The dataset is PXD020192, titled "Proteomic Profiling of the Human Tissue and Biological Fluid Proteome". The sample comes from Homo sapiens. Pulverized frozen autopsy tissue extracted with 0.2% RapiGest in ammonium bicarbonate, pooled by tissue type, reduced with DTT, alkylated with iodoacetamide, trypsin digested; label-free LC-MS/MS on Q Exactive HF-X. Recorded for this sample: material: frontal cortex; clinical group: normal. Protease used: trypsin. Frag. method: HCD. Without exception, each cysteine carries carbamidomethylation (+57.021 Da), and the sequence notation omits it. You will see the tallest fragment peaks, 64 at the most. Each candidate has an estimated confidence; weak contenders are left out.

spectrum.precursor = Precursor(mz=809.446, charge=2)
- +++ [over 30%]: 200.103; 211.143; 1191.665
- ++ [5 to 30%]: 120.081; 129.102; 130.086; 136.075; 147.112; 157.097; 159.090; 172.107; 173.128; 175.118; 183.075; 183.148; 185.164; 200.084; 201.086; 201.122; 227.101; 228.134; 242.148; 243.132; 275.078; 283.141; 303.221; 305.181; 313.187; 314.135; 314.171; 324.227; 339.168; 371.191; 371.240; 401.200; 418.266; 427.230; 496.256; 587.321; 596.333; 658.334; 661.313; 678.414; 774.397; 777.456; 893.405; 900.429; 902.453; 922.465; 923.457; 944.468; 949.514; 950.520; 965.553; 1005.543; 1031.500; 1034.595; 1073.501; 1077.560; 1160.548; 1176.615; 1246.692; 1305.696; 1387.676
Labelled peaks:
120.08: imm. F
129.10: y1-H2O
130.09: y1-NH3
147.11: y1
172.11: a2
173.13: internal-SL-CO
183.08: b2-NH3
200.10: b2
201.12: internal-SL
227.10: internal-PE
228.13: internal-LN
242.15: internal-QL
305.18: y3
313.19: b3
314.14: internal-PES
418.27: y4
427.23: b4
587.32: y11-H2O++
596.33: y11++
661.31: internal-PESSLF
678.41: y6
922.47: b9-H2O
923.46: b9-NH3
965.55: y9
1191.67: y11
1305.70: y12
Suggested sequence: AQLNPESSLFIIASK [99%]
Calculated monoisotopic mass: 1616.8774 Da | Backbone bonds with an ion: 8 of 14 | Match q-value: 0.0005 | Source protein: Glucose-6-phosphate isomerase (GPI, P06744) | Organism: Homo sapiens | Observed mass: 1616.877 Da